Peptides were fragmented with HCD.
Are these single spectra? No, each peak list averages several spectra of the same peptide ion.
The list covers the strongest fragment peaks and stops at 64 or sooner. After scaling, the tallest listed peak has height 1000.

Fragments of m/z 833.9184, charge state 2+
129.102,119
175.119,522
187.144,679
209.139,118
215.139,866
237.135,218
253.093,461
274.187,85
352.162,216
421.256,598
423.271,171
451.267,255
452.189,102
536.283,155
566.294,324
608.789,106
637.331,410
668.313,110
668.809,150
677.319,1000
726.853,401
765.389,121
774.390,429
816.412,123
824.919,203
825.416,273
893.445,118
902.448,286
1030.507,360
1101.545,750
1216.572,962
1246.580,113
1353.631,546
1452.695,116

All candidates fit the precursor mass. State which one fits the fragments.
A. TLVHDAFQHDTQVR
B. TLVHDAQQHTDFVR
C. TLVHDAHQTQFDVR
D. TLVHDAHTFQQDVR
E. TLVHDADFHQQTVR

B fits best. Matched b and y ions stand at 14 for A, 21 for B, 19 for C, 16 for D and 14 for E.

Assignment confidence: 99%
Ions assigned: {"y1": 175.119, "a2": 187.144, "internal VH-CO": 209.139, "b2": 215.139, "internal VH": 237.135, "internal HD": 253.093, "y2": 274.187, "internal VHD": 352.162, "y3": 421.256, "a4": 423.271, "b4": 451.267, "internal HDAQ": 452.189, "y4": 536.283, "b5": 566.294, "y10²⁺": 608.789, "b6": 637.331, "y11-H2O²⁺": 668.313, "y11-NH3²⁺": 668.809, "y11²⁺": 677.319, "y12²⁺": 726.853, "b7": 765.389, "y6": 774.390, "precursor-H2O²⁺": 824.919, "precursor-H2O²⁺ 13C": 825.416, "b8": 893.445, "y7": 902.448, "b9": 1030.507, "y9": 1101.545, "y10": 1216.572, "b11": 1246.580, "y11": 1353.631, "y12": 1452.695}